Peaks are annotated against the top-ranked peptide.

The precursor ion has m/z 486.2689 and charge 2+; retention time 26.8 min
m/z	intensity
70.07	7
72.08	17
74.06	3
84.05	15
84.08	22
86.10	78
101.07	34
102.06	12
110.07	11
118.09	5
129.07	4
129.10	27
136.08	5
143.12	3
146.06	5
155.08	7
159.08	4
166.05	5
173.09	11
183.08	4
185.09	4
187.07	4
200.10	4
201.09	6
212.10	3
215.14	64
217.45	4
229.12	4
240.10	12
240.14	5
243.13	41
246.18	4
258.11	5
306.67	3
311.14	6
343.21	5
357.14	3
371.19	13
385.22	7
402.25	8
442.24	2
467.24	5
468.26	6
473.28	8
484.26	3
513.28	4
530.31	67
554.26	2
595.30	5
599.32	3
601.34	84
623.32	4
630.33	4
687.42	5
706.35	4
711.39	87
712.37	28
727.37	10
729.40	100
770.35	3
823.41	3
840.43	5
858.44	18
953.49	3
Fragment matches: 118.09: y(1)+ +V; 402.25: y(3)+ +RQ; 473.28: y(4)+ +A; 530.31: y(5)+ +G; 601.34: y(6)+ +A; 729.40: y(7)+ +Q; 858.44: y(8)+ +E; 243.13: b(2)+ +LE; 371.19: b(3)+ +Q; 442.24: b(4)+ +A; 229.12: y(2)-NH3+; 385.22: y(3)-NH3+; 513.28: y(5)-NH3+; 712.37: y(7)-NH3+; 840.43: y(8)-H2O+; 215.14: a(2)+; 129.07: int. AG; 200.10: int. QA; 240.10: int. EQ-H2O; 258.11: int. EQ; 72.08: V immonium; 84.05: E-H2O immonium; 86.10: L/I immonium; 101.07: Q immonium; 102.06: E immonium
Sequence: LEQAGARQV
Conf.: 0.99
Next best: none close
Chemical formula: C40H70N14O14; Monoisotopic mass: 970.5196 Da; Error: +3.8 ppm; Cleavages seen: 7 of 8; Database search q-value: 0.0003; Protein match: Obscurin-like protein 1 (OBSL1, O75147); Location: 1317-1325; Measured neutral mass: 970.523 Da; Stretches of unproven order: R7-Q8

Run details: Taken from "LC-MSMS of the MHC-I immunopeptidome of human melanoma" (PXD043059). Sample organism: Homo sapiens. Sample conditions: extract: MHC class I immunoprecipitated peptides. Was there a digestion step? No, the peptides were measured without protease treatment. For these measurements the instrument was orbitrap.